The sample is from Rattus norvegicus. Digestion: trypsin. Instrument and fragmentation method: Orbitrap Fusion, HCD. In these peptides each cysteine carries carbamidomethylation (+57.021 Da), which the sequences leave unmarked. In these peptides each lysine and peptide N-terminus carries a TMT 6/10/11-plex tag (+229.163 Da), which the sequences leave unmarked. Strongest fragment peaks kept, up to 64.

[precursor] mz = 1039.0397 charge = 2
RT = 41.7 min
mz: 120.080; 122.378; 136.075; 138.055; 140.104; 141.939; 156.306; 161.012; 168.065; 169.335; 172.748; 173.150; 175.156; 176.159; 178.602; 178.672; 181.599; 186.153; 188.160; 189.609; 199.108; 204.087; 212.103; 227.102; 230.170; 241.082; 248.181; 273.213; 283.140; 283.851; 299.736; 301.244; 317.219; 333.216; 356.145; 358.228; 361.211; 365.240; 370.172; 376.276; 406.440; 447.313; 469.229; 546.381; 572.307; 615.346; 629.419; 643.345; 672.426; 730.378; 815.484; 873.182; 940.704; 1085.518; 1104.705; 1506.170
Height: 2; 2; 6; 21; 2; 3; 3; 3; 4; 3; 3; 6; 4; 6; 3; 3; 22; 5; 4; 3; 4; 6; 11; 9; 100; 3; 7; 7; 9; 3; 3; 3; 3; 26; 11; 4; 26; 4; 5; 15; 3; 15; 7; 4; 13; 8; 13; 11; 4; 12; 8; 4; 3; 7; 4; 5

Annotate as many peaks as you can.
  376.276 y(1)
  447.313 y(2)
  546.381 y(3)
  361.211 b(1)
  572.307 b(3)
  643.345 b(4)
  730.378 b(5)
  1085.518 b(8)
  629.419 y(4)-CH4SO
  815.484 y(6)-CH4SO
  333.216 a(1)
  615.346 a(4)
  283.140 internal PNA
  356.145 internal PEE
  370.172 internal PNAS
  469.229 internal PEEL
  230.170 whole tag

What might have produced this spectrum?
MPNASPEELADM(+15.99)VAK - 99%

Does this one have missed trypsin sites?
Count: 0.

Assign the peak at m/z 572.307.
For m/z 572.307, the assignment is b(3): the first 3 residues (MPN), charge 1+.